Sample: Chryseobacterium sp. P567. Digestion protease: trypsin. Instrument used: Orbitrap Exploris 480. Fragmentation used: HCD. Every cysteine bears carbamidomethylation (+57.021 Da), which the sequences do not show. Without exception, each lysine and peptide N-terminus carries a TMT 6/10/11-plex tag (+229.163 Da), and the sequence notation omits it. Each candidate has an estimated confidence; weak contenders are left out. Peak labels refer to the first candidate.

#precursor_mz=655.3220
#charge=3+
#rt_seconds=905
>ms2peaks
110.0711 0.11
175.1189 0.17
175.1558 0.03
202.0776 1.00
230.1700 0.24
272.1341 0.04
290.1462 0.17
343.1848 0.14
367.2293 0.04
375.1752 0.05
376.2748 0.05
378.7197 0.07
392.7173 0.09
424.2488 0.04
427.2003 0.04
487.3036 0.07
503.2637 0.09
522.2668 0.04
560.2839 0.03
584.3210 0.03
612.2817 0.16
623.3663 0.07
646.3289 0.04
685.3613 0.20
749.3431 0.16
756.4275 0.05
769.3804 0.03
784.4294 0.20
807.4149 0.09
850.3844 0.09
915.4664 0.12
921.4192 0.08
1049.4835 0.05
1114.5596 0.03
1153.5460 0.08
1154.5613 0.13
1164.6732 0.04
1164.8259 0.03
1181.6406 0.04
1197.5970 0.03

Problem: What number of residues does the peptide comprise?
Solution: The peptide has 16 residues.

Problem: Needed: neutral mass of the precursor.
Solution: 1962.944 Da, the result of (m/z minus 1.00728) times 3.

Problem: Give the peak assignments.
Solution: 175.1189: y1 +R, 290.1462: y2 +N(deam), 427.2003: y3 +H, 612.2817: y5 +GQ, 749.3431: y6 +H, 375.1752: y6^2+, 850.3844: y7 +T, 921.4192: y8 +A, 1049.4835: y9 +Q, 367.2293: b1 +H, 424.2488: b2 +G, 685.3613: b5 +FGG, 343.1848: b5^2+, 784.4294: b6 +V, 392.7173: b6^2+, 915.4664: b7 +M, 522.2668: b8^2+ +Q, 1114.5596: b9 +A, 769.3804: b13^2+, 272.1341: y2-H2O, 1197.5970: b10-H2O, 110.0711: Imm-H, 230.1700: cleaved tag

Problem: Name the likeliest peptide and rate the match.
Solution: HGFGGVMQATHGQHN(deam)R
ID confidence: 0.98

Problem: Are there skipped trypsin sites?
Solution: No missed cleavages.